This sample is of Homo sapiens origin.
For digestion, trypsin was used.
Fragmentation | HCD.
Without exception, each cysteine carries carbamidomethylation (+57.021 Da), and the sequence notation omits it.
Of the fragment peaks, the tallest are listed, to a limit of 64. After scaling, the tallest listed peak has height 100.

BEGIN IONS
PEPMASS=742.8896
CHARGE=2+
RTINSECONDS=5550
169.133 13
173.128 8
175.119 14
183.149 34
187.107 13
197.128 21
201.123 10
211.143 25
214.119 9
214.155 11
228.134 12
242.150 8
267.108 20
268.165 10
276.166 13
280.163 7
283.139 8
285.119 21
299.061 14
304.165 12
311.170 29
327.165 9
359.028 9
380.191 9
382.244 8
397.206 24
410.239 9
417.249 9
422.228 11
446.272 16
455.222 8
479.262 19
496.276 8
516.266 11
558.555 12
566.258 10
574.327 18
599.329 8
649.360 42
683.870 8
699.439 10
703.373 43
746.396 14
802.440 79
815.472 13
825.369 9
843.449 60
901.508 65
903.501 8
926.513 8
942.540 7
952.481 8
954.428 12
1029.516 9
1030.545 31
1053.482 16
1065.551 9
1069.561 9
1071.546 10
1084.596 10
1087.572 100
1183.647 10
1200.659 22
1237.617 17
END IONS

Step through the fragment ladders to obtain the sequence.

Precursor m/z 742.8896, charge 2+, neutral mass 1483.765 Da.

The y ions, taken from the C-terminus, build up from water plus a proton (19.018):
y1 175.119: +156.101 = R
y2 276.166: +101.047 = T
y4 446.272: +170.106 = possibly A + V, or G + L/I
y5 574.327: +128.055 = Q
y6 703.373: +129.046 = E
y7 802.440: +99.067 = V
y8 901.508: +99.068 = V
y9 1030.545: +129.037 = E
y10 1087.572: +57.027 = G
y11 1200.659: +113.087 = L/I
Mass difference, last y ion to MH+: 284.11 = possibly F + H, or H + M(+15.99)

b series, reading in from the N-terminus, initial value a proton (1.007):
b ion 285.119: +284.112 = possibly F + H, or H + M(+15.99)
b ion 455.222: +170.103 = possibly A + V, or G + L/I

Sequence with mass gaps: (284.112 Da)LGEVVEQ(170.106 Da)TR. L = Leu or Ile.

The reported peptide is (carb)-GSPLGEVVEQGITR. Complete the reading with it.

The gap of 284.112 is (carb)-GSP, calculated 284.112.
The gap of 170.106 is GI, calculated 170.106.
Calculated mass 1483.763 Da; observed 1483.765 Da.

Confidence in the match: confident, 99%
Assigned peaks: 175.119 y1 +R; 276.166 y2 +T; 446.272 y4 +GI; 574.327 y5 +Q; 703.373 y6 +E; 802.440 y7 +V; 901.508 y8 +V; 1030.545 y9 +E; 1087.572 y10 +G; 1200.659 y11 +L; 649.360 y12²⁺ +P; 285.119 b3 +(carb)-GSP; 455.222 b5 +LG; 1069.561 y10-H2O; 683.870 y13-H2O²⁺; 267.108 b3-H2O; 380.191 b4-H2O; 566.258 b6-H2O; 183.149 internal PL-CO; 211.143 internal PL; 268.165 internal PLG; 397.206 internal PLGE; 496.276 internal PLGEV